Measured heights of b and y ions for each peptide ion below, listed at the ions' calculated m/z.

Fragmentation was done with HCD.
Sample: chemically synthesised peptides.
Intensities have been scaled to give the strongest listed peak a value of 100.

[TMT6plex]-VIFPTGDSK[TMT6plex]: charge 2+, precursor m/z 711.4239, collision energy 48
[329.239,100.0] = b(1)+
[376.276,9.0] = y(1)+
[442.323,36.0] = b(2)+
[463.308,32.0] = y(2)+
[578.335,2.0] = y(3)+
[589.391,6.0] = b(3)+
[635.356,6.0] = y(4)+
[736.404,4.0] = y(5)+
[833.457,9.0] = y(6)+
[980.525,2.0] = y(7)+

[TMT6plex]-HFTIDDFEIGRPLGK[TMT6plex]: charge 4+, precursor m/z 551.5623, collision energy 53
[184.118,7.0] = b(1)++
[257.652,3.0] = b(2)++
[308.176,9.0] = b(3)++
[322.221,3.0] = y(4)++
[367.229,100.0] = b(1)+
[376.276,7.0] = y(1)+
[428.782,3.0] = y(6)++
[433.297,17.0] = y(2)+
[485.324,8.0] = y(7)++
[514.298,21.0] = b(2)+
[546.381,7.0] = y(3)+
[549.845,3.0] = y(8)++
[615.345,11.0] = b(3)+
[623.379,2.0] = y(9)++
[643.434,18.0] = y(4)+
[843.456,1.0] = b(5)+
[958.483,1.0] = b(6)+

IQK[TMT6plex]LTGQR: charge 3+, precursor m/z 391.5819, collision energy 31
[175.119,16.0] = y(1)+
[242.150,13.0] = b(2)+
[300.208,20.0] = b(3)++
[303.178,2.0] = y(2)+
[360.199,20.0] = y(3)+
[461.247,36.0] = y(4)+
[466.298,100.0] = y(6)++
[530.327,56.0] = y(7)++
[574.331,24.0] = y(5)+
[599.408,7.0] = b(3)+

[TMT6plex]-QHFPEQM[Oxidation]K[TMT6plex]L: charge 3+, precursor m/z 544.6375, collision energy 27
[120.081,11.0] = imm(F)
[248.147,8.0] = b(2)++
[318.701,1.0] = y(3)++
[321.682,23.0] = b(3)++
[358.229,4.0] = b(1)+
[370.208,5.0] = b(4)++
[382.731,6.0] = y(4)++
[434.729,24.0] = b(5)++
[489.360,15.0] = y(2)+
[495.288,50.0] = b(2)+
[495.778,100.0] = y(6)++
[498.759,22.0] = b(6)++
[569.312,23.0] = y(7)++
[572.276,9.0] = b(7)++
[636.395,10.0] = y(3)+
[642.356,49.0] = b(3)+
[739.409,1.0] = b(4)+
[764.454,7.0] = y(4)+
[868.451,3.0] = b(5)+
[893.496,3.0] = y(5)+
[990.549,7.0] = y(6)+

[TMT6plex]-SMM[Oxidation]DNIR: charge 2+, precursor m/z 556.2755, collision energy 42
[175.119,81.0] = y(1)+
[288.203,17.0] = y(2)+
[317.202,19.0] = b(1)+
[402.246,100.0] = y(3)+
[448.243,12.0] = b(2)+
[517.273,11.0] = y(4)+
[595.278,5.0] = b(3)+
[710.305,7.0] = b(4)+
[824.348,7.0] = b(5)+

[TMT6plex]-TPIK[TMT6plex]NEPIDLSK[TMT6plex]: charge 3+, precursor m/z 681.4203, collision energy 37
[331.218,74.0] = b(1)+
[376.276,25.0] = y(1)+
[449.810,13.0] = b(4)++
[451.281,2.0] = y(6)++
[463.308,39.0] = y(2)+
[506.831,22.0] = b(5)++
[541.355,11.0] = b(3)+
[571.353,92.0] = b(6)++
[576.392,79.0] = y(3)+
[619.879,24.0] = b(7)++
[676.421,16.0] = b(8)++
[691.419,48.0] = y(4)+
[733.935,72.0] = b(9)++
[751.453,19.0] = y(9)++
[790.477,11.0] = b(10)++
[804.503,16.0] = y(5)+
[807.995,5.0] = y(10)++
[833.993,8.0] = b(11)++
[856.522,100.0] = y(11)++
[901.556,88.0] = y(6)+
[1030.598,7.0] = y(7)+
[1141.698,11.0] = b(6)+
[1144.641,16.0] = y(8)+
[1466.862,6.0] = b(9)+

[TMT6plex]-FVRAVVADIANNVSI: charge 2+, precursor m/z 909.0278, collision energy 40
[132.102,2.0] = y(1)+
[219.134,6.0] = y(2)+
[377.239,5.0] = b(1)+
[476.307,3.0] = b(2)+
[486.813,4.0] = b(7)++
[544.327,100.0] = b(8)++
[600.869,19.0] = b(9)++
[632.408,3.0] = b(3)+
[636.387,25.0] = b(10)++
[693.409,27.0] = b(11)++
[703.445,1.0] = b(4)+
[750.430,9.0] = b(12)++
[802.514,2.0] = b(5)+
[901.582,2.0] = b(6)+
[972.619,2.0] = b(7)+
[1087.646,21.0] = b(8)+
[1200.730,3.0] = b(9)+
[1271.767,2.0] = b(10)+
[1385.810,2.0] = b(11)+

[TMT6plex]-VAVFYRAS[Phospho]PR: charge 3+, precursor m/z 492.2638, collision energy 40
[175.119,48.0] = y(1)+
[272.172,100.0] = y(2)+
[329.239,15.0] = b(1)+
[400.276,41.0] = b(2)+
[483.292,46.0] = b(6)++
[499.344,50.0] = b(3)+
[518.811,5.0] = b(7)++
[646.413,26.0] = b(4)+
[809.476,6.0] = b(5)+

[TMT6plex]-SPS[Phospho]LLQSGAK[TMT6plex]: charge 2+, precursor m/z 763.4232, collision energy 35
[317.202,100.0] = b(1)+
[376.276,60.0] = y(1)+
[414.255,3.0] = b(2)+
[447.313,11.0] = y(2)+
[504.334,28.0] = y(3)+
[591.366,44.0] = y(4)+
[605.326,5.0] = y(9)++
[719.425,34.0] = y(5)+
[807.422,4.0] = b(5)+
[832.509,19.0] = y(6)+
[945.593,15.0] = y(7)+